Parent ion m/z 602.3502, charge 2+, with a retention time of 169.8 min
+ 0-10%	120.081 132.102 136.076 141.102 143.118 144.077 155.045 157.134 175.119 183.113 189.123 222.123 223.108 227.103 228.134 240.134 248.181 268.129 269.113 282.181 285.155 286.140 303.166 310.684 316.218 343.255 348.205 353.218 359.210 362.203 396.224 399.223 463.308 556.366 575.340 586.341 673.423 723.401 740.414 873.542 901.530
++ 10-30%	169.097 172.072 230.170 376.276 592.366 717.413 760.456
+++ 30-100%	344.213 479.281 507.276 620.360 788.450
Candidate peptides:
  (+229.16)-NYLPAINGI	99%
Mods: a TMT 6/10/11-plex tag on the N-terminus
Theoretical neutral mass: 1202.6862 Da
Intensity explained: 81%
Cleavages seen: 8 of 8
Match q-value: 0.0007
Marked peaks: y_1 = 132.102, imm Y = 136.076, int. PA-CO = 141.102, int. NG-CO = 144.077, int. PA = 169.097, int. NG = 172.072, y_2 = 189.123, int. IN = 228.134, cleaved tag = 230.170, int. LPA = 282.181, y_3-H2O = 285.155, y_3-NH3 = 286.140, y_3 = 303.166, a_1 = 316.218, b_1 = 344.213, int. PAIN = 396.224, y_4-NH3 = 399.223, a_2 = 479.281, b_2 = 507.276, a_3 = 592.366, b_3 = 620.360, b_4 = 717.413, a_5 = 760.456, b_5 = 788.450, a_6 = 873.542, b_6 = 901.530

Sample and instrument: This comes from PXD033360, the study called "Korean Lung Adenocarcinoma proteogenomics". The sample was sourced from Homo sapiens. Conditions of this sample: material: lung tissue; clinical group: never-smoker lung adenocarcinoma without EGFR or ALK alteration; extract: tryptic peptides, high-pH reversed-phase fraction, global proteome; fraction: 7. Protein cleavage by trypsin. Instrument = Q Exactive; fragmentation = HCD.